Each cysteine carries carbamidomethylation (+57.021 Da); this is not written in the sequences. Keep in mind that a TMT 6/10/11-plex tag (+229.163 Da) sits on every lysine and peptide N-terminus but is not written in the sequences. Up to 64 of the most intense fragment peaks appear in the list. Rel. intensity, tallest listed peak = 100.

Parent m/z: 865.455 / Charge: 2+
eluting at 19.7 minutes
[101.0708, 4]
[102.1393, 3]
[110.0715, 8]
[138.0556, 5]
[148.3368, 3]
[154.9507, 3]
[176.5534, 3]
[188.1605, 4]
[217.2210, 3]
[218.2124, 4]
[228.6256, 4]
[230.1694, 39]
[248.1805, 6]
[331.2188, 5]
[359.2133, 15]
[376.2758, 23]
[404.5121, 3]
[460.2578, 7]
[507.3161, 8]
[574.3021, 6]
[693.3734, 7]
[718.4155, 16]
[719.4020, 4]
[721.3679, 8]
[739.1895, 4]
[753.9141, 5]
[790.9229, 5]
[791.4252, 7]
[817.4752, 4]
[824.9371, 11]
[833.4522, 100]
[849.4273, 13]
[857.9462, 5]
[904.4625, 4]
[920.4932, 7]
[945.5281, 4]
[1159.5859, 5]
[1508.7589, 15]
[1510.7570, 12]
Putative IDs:
- ETNFQVM[+15.9949]QMK [firm]
Mods: oxidation on M7
Elemental formula: C69[13C]8H126N16[15N]2O22S2
Monoisotopic mass: 1728.8945 Da
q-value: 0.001
Annotated peaks: 833.4522 (precursor-CH4SO++), 230.1694 (whole tag), 376.2758 (y1), 718.4155 (y4-CH4SO), 359.2133 (b1), 849.4273 (b5), 721.3679 (b4), 507.3161 (y2), 460.2578 (b2), 693.3734 (a4), 574.3021 (b3), 331.2188 (a1), 1159.5859 (b8-CH4SO), 817.4752 (y5-CH4SO), 101.0708 (imm. Q)

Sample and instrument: The origin of the sample is Gallus gallus. The sample: strain: specific-pathogen-free chicken; material: bursa of Fabricius; fraction: 5. Enzyme used for proteolysis: trypsin. Measured on Q Exactive Plus (HCD).